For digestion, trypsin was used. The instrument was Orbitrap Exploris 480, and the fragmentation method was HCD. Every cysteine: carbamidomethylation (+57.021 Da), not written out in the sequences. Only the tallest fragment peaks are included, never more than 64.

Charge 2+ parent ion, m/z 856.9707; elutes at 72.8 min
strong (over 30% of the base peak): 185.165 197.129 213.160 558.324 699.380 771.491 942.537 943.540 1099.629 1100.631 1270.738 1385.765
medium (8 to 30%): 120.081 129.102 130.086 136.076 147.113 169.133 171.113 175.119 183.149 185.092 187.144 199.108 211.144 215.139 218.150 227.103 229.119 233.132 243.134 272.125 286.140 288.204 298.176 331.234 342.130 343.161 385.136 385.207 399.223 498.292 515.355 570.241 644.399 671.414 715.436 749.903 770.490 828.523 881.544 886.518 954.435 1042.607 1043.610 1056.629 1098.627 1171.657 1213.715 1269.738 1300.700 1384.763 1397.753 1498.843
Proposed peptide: ITTPEDLDLAEAILAK
Reliability: 99%
Elemental formula: C76H129N17O27
Monoisotopic mass: 1711.9244 Da
Precursor mass error: +1.4 ppm
Matched intensity: 35%
Backbone bonds with an ion: 13 of 15
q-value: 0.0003
Order not fixed by the main ion series: I1-T2, A12-I13
Annotation:
y1-H2O: 129.102
y1-NH3: 130.086
y1: 147.113
a2: 187.144
b2-H2O: 197.129
b2: 215.139
y2: 218.150
int. AEA: 272.125
b3-H2O: 298.176
y3: 331.234
int. PED: 342.130
int. LAEA: 385.207
y5: 515.355
int. PEDLD: 570.241
y6: 644.399
y13++: 699.380
y7: 715.436
y14++: 749.903
y8: 828.523
y9: 943.540
y10: 1056.629
y11: 1171.657
y12: 1300.700
y13: 1397.753